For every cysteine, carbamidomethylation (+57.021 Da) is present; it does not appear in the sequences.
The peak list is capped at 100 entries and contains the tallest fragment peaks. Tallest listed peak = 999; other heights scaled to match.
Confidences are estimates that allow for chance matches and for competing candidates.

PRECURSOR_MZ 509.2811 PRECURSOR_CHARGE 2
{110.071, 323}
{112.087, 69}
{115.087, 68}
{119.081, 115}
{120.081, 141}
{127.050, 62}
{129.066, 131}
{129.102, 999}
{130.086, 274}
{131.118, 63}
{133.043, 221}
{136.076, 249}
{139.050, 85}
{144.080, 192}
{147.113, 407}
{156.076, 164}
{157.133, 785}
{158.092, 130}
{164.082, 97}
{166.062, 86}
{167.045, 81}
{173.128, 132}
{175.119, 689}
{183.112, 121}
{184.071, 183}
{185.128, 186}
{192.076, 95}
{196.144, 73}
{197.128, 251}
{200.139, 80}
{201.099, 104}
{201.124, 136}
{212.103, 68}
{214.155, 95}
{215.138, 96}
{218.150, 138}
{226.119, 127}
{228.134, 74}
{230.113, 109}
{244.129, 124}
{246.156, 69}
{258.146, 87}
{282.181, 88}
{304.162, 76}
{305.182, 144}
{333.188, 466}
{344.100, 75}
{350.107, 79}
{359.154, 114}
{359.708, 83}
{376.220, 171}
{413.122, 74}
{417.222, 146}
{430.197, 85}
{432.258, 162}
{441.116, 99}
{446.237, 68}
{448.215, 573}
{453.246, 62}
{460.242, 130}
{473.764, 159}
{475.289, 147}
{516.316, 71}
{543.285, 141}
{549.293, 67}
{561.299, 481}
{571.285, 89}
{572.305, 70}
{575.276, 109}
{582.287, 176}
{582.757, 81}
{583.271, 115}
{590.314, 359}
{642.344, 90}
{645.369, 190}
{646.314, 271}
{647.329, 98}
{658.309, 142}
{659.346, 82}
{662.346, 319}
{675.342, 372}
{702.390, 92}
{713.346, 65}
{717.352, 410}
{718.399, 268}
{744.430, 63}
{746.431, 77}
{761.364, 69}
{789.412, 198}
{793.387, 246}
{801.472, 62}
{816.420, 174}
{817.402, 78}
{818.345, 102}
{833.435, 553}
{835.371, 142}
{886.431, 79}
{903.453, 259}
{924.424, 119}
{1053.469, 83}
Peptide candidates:
* ALDKDVASAK | 99%
Modifications: none
Chemical formula: C43H76N12O16
Calculated monoisotopic mass: 1016.5502 Da
Precursor mass error: -2.5 ppm
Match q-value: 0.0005
Protein match: Leucine-rich PPR motif-containing protein, mitochondrial (Lrpprc, Q6PB66)
Species: Mus musculus
Observed mass: 1016.548 Da
Peptide ends: one end was not made by the enzyme
Residues the ladder does not order: none
Explained peaks:
129.10,y(1)-H2O
130.09,y(1)-NH3
147.11,y(1)
157.13,a(2)
185.13,b(2)
200.14,y(2)-H2O
201.12,y(2)-NH3
212.10,int. ASA-H2O
218.15,y(2)
230.11,int. ASA
258.15,int. VAS
305.18,y(3)
359.15,int. DKD
359.71,y(7)(2+)
376.22,y(4)
417.22,y(8)(2+)
473.76,y(9)(2+)
475.29,y(5)
572.31,y(6)-H2O
590.31,y(6)
642.34,b(6)
833.44,y(8)

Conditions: Sample organism: Mus musculus. Digestion of the proteins employed trypsin. Instrument and fragmentation method: Orbitrap Exploris 480, HCD.